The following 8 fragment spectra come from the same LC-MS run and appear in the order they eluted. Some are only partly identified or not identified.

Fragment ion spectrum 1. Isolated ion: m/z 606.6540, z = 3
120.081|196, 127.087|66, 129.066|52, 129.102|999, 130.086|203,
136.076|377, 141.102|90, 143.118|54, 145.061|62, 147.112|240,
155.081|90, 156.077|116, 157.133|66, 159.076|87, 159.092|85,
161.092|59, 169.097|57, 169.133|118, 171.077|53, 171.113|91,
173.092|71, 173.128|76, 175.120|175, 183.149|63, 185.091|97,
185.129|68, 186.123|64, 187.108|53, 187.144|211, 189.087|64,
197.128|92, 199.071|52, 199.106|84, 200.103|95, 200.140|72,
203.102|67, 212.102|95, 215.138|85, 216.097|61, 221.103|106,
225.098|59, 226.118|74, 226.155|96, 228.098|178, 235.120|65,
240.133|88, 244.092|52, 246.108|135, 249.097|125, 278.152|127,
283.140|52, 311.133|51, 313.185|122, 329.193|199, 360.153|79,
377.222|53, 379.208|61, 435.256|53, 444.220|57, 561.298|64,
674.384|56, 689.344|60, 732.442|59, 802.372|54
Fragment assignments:
| m/z | ion |
|---|---|
| 147.112 | y1 |
| 278.152 | y2 |
| 377.222 | y3 |
| 732.442 | y6 |
| 435.256 | y7^2 |
| 145.061 | b2 |
| 246.108 | b3 |
| 129.102 | y1-H2O |
| 130.086 | y1-NH3 |
| 228.098 | b3-H2O |
Leading candidate: SGTLTTSETAHNLKVMK
How sure: 0.99

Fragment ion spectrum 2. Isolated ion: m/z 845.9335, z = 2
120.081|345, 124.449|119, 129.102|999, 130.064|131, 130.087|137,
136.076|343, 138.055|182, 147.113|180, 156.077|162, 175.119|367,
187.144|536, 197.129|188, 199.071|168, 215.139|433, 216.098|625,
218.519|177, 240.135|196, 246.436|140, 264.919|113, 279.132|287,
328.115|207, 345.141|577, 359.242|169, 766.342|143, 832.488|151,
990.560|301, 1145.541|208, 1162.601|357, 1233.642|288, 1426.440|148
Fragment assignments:
| m/z | ion |
|---|---|
| 175.119 | y1 |
| 359.242 | y3 |
| 832.488 | y8 |
| 990.560 | y10 |
| 1162.601 | y12 |
| 1233.642 | y13 |
| 216.098 | b2 |
| 345.141 | b3 |
| 199.071 | b2-NH3 |
| 328.115 | b3-NH3 |
Leading candidate: TNELAGDGTTTATVLAR
How sure: 0.50
Next best: TNEIAGDGTTTATVLAR, probability 0.50
The sequence fits with Ile and with Leu.

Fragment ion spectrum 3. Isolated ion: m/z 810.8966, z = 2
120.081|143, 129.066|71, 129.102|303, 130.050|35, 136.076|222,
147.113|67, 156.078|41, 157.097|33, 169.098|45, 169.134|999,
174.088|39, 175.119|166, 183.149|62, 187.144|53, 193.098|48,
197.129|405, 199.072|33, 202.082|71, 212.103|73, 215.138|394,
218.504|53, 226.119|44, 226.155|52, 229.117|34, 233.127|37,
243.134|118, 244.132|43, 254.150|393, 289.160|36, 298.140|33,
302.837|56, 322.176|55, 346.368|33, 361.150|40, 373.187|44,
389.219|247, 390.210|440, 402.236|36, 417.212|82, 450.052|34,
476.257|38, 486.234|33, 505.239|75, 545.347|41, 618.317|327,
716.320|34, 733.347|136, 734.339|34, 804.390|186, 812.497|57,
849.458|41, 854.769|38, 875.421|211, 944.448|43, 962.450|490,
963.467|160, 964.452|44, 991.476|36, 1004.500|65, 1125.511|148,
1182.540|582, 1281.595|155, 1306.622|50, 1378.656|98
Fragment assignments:
| m/z | ion |
|---|---|
| 175.119 | y1 |
| 289.160 | y2 |
| 390.210 | y3 |
| 505.239 | y4 |
| 618.317 | y5 |
| 733.347 | y6 |
| 804.390 | y7 |
| 875.421 | y8 |
| 962.450 | y9 |
| 1125.511 | y10 |
| 1182.540 | y11 |
| 1281.595 | y12 |
| 1378.656 | y13 |
| 243.134 | b2 |
| 373.187 | y3-NH3 |
| 716.320 | y6-NH3 |
| 944.448 | y9-H2O |
| 322.176 | b3-H2O |
| 215.138 | a2 |
| 129.102 | VG-CO internal |
| 157.097 | VG internal |
| 169.134 | PV-CO internal |
| 197.129 | PV internal |
| 229.117 | DI internal |
| 254.150 | PVG internal |
| 417.212 | PVGY internal |
| 136.076 | immonium Y |
Leading candidate: EIPVGYSAADIDTNR
How sure: 0.99

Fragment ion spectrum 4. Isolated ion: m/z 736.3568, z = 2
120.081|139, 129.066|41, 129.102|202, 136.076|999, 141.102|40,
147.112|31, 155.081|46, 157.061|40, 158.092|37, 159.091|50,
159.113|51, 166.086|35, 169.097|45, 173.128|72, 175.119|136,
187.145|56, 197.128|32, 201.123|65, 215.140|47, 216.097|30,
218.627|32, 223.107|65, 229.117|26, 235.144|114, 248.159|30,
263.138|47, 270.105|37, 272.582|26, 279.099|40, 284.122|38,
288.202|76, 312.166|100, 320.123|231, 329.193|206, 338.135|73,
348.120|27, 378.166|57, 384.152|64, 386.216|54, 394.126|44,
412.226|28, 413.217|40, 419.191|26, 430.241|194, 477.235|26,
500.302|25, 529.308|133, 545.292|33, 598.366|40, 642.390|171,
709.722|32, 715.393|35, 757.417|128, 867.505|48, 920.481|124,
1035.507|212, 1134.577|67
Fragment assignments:
| m/z | ion |
|---|---|
| 175.119 | y1 |
| 329.193 | y3 |
| 430.241 | y4 |
| 529.308 | y5 |
| 642.390 | y6 |
| 757.417 | y7 |
| 920.481 | y8 |
| 1035.507 | y9 |
| 1134.577 | y10 |
| 338.135 | b3 |
| 158.092 | y1-NH3 |
| 312.166 | y3-NH3 |
| 412.226 | y4-H2O |
| 413.217 | y4-NH3 |
| 157.061 | b2-H2O |
| 320.123 | b3-H2O |
| 419.191 | b4-H2O |
| 155.081 | PG internal |
| 173.128 | VT-CO internal |
| 201.123 | VT internal |
| 229.117 | DL internal |
| 235.144 | YV-CO internal |
| 263.138 | YV internal |
| 279.099 | DY internal |
| 378.166 | YVD internal |
| 394.126 | DYD internal |
| 136.076 | immonium Y |
Leading candidate: SSYVDYDLVTPGR
How sure: 0.99

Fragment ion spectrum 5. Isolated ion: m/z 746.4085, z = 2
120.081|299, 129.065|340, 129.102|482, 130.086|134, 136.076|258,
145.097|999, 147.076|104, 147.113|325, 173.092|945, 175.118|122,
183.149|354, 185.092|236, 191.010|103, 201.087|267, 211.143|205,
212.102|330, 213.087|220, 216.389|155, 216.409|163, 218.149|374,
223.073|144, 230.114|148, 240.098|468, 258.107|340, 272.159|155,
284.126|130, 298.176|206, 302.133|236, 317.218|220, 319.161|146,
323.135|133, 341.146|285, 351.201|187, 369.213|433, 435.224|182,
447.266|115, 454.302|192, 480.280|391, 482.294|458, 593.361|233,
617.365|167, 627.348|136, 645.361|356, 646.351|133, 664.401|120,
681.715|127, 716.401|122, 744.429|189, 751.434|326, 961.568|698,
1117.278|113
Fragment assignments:
| m/z | ion |
|---|---|
| 147.113 | y1 |
| 218.149 | y2 |
| 317.218 | y3 |
| 480.280 | y4 |
| 593.361 | y5 |
| 664.401 | y6 |
| 751.434 | y7 |
| 961.568 | y9 |
| 173.092 | b2 |
| 302.133 | b3 |
| 129.102 | y1-H2O |
| 130.086 | y1-NH3 |
| 284.126 | b3-H2O |
| 145.097 | a2 |
| 272.159 | LSA internal |
| 298.176 | PLS internal |
| 369.213 | PLSA internal |
| 435.224 | SALY internal |
| 482.294 | PLSAL internal |
| 645.361 | PLSALY internal |
| 136.076 | immonium Y |
Leading candidate: TAEQTPLSALYVAK
How sure: 0.99

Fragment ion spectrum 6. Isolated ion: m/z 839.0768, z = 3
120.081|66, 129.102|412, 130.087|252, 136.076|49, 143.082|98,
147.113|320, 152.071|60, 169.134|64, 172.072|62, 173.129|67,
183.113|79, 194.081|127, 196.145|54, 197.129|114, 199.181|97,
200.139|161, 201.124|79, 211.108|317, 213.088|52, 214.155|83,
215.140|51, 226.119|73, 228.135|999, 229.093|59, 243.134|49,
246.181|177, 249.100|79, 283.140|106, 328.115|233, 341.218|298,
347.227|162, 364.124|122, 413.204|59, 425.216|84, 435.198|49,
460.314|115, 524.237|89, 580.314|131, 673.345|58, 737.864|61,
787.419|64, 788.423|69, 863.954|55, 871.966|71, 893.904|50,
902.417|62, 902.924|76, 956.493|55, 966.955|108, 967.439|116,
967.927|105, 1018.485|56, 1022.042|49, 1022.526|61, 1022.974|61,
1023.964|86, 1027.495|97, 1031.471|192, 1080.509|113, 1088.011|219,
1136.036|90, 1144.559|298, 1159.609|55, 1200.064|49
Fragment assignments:
| m/z | ion |
|---|---|
| 147.113 | y1 |
| 1159.609 | y9 |
| 580.314 | y9^2 |
| 673.345 | y11^2 |
| 737.864 | y12^2 |
| 902.417 | y15^2 |
| 966.955 | y16^2 |
| 1031.471 | y17^2 |
| 1088.011 | y18^2 |
| 1144.559 | y19^2 |
| 228.135 | b2 |
| 341.218 | b3 |
| 129.102 | y1-H2O |
| 130.087 | y1-NH3 |
| 893.904 | y15-NH3^2 |
| 1136.036 | y19-NH3^2 |
| 1200.064 | y20-NH3^2 |
| 211.108 | b2-NH3 |
| 200.139 | a2 |
| 215.140 | LE-CO internal |
| 243.134 | LE internal |
| 902.924 | y15^2 isotope |
Leading candidate: VQLLEEEAEEADRNLRETNEK
How sure: 0.90

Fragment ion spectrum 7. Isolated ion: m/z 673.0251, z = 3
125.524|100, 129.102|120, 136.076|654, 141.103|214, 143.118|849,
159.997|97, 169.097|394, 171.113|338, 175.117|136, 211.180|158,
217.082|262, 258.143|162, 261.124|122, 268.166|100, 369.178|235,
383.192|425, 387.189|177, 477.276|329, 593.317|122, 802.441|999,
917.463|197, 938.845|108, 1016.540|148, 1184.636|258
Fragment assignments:
| m/z | ion |
|---|---|
| 175.117 | y1 |
| 477.276 | y4 |
| 802.441 | y7 |
| 917.463 | y8 |
| 1016.540 | y9 |
| 1184.636 | y11 |
| 171.113 | b2 |
| 258.143 | b3 |
| 387.189 | b4 |
| 369.178 | b4-H2O |
| 143.118 | a2 |
| 141.103 | PA-CO internal |
| 169.097 | PA internal |
| 217.082 | SE internal |
| 261.124 | YP internal |
| 268.166 | PAV internal |
| 383.192 | PAVD internal |
| 136.076 | immonium Y |
Leading candidate: GISELGIYPAVDPLDSKSR
How sure: 0.99

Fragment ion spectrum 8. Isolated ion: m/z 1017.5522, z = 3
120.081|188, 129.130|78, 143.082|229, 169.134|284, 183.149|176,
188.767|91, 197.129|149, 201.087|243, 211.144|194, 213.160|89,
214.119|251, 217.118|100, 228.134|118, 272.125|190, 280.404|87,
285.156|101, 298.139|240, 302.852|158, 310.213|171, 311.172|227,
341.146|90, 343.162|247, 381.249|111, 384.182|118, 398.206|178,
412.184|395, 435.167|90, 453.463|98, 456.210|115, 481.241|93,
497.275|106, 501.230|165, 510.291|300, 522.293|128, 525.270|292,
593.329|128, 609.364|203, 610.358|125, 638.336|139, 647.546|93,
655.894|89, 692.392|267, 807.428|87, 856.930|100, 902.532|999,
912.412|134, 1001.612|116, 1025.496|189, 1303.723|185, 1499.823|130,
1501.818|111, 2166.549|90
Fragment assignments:
| m/z | ion |
|---|---|
| 197.129 | y3^2 |
| 522.293 | y4 |
| 593.329 | y5 |
| 692.392 | y6 |
| 902.532 | y8 |
| 1001.612 | y9 |
| 1303.723 | y12 |
| 143.082 | b2 |
| 214.119 | b3 |
| 343.162 | b4 |
| 501.230 | b6 |
| 912.412 | b10 |
| 1025.496 | b11 |
| 272.125 | AAE internal |
| 298.139 | PEA internal |
| 310.213 | VPI internal |
| 311.172 | NPV internal |
| 381.249 | PIVA internal |
| 398.206 | SNPV internal |
| 412.184 | PEAN internal |
| 510.291 | PIVAE internal |
| 525.270 | PEANI internal |
| 609.364 | PIVAEV internal |
| 120.081 | immonium F |
Leading candidate: AAAEASPEANILVISNPVNSTVPIVAEVFK
How sure: 0.90

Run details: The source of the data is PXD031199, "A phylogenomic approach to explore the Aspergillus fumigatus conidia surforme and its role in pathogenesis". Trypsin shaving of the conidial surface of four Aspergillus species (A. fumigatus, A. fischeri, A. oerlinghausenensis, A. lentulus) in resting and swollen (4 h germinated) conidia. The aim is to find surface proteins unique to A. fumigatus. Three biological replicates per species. Sample conditions: material: conidial surface peptides (trypsin shaving); medium: potato dextrose agar. Digest: trypsin. Instrument | Q Exactive HF.